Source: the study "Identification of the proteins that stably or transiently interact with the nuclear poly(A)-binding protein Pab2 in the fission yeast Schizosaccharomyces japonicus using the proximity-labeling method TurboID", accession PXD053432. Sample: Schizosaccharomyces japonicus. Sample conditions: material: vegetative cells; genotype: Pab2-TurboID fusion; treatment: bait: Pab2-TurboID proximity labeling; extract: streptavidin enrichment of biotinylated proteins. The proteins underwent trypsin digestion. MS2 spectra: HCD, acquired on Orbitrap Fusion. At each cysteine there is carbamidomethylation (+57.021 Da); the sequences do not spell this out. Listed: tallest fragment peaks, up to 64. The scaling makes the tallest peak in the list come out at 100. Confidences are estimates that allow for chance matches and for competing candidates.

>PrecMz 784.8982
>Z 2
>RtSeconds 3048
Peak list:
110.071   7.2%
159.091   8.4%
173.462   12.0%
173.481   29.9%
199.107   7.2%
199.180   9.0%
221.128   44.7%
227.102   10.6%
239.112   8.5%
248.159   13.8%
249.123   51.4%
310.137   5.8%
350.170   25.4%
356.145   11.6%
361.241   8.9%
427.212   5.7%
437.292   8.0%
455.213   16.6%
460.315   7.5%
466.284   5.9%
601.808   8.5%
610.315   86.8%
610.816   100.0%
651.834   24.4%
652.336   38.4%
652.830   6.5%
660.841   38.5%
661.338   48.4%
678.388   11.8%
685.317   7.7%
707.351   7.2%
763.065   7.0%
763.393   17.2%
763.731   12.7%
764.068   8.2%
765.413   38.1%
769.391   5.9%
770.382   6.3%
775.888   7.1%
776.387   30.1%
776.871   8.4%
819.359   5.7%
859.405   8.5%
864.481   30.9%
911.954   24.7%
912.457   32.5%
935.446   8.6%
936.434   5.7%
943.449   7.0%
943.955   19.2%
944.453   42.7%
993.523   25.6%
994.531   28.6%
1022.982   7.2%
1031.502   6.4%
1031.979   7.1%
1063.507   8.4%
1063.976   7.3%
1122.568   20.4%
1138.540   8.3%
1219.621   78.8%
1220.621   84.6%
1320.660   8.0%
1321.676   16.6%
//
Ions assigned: 248.16 [y2 +TK]; 361.24 [y3 +L]; 460.32 [y4 +V]; 678.39 [y6 +SM]; 765.41 [y7 +S]; 864.48 [y8 +V]; 993.52 [y9 +E]; 1122.57 [y10 +E]; 1219.62 [y11 +P]; 610.32 [y11^2]; 1320.66 [y12 +T]; 660.84 [y12^2]; 249.12 [b2 +TF]; 350.17 [b3 +T]; 601.81 [y11-NH3^2]; 651.83 [y12-H2O^2]; 221.13 [a2]; 775.89 [precursor-H2O^2]; 776.39 [precursor-NH3^2]; 199.11 [internal TP]; 227.10 [internal PE]; 356.15 [internal PEE]; 455.21 [internal PEEV]; 610.82 [y11^2 iso1]; 652.34 [y12-H2O^2 iso1]; 661.34 [y12^2 iso1]; 994.53 [y9 iso1]; 1220.62 [y11 iso1]
Best match: TFTPEEVSSMVLTK - firm
Molecular formula: C69H113N15O24S; Cleavages seen: 10 of 13; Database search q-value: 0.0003; Measured neutral mass: 1567.782 Da